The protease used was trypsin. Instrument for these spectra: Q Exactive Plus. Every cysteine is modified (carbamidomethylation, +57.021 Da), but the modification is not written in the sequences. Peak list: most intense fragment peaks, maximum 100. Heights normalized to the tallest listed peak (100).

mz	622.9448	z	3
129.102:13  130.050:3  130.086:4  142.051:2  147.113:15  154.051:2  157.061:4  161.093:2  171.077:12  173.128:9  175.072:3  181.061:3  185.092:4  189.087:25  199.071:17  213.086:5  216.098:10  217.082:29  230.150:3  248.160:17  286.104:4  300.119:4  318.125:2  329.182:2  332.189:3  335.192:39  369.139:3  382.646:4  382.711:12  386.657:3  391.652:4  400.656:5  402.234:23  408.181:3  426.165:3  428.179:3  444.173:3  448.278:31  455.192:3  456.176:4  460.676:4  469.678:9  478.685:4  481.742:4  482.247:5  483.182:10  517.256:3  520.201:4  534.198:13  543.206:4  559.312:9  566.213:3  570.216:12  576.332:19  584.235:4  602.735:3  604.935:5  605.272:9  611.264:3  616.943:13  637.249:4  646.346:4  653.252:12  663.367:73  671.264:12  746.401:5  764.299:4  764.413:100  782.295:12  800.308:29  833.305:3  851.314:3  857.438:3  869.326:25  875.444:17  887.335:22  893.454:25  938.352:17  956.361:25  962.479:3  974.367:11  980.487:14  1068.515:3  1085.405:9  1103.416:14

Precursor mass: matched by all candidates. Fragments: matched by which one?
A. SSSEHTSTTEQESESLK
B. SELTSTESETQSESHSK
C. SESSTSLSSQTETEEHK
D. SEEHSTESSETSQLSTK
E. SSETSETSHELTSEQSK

Choose D, SEEHSTESSETSQLSTK. b and y ions matched: 2 for A, 2 for B, 2 for C, 22 for D and 2 for E.

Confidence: secure, 99%
Peak labels: 147.11: y1; 248.16: y2; 335.19: y3; 448.28: y4; 576.33: y5; 663.37: y6; 332.19: y6 2+; 764.41: y7; 382.71: y7 2+; 893.45: y8; 980.49: y9; 217.08: b2; 483.18: b4; 570.22: b5; 671.26: b6; 800.31: b7; 400.66: b7 2+; 887.34: b8; 444.17: b8 2+; 974.37: b9; 1103.42: b10; 602.74: b11 2+; 129.10: y1-H2O; 130.09: y1-NH3; 230.15: y2-H2O; 559.31: y5-NH3; 646.35: y6-NH3; 746.40: y7-H2O; 875.44: y8-H2O; 962.48: y9-H2O; 481.74: y9-H2O 2+; 199.07: b2-H2O; 653.25: b6-H2O; 782.30: b7-H2O; 391.65: b7-H2O 2+; 869.33: b8-H2O; 956.36: b9-H2O; 478.69: b9-H2O 2+; 1085.41: b10-H2O; 543.21: b10-H2O 2+; 637.25: b12-H2O 2+; 189.09: a2; 318.13: a3; 455.19: a4; 616.94: precursor-H2O 3+; 157.06: internal SS-H2O; 175.07: internal SS; 216.10: internal SQ; 329.18: internal SQL; 482.25: y9-H2O 2+ isotope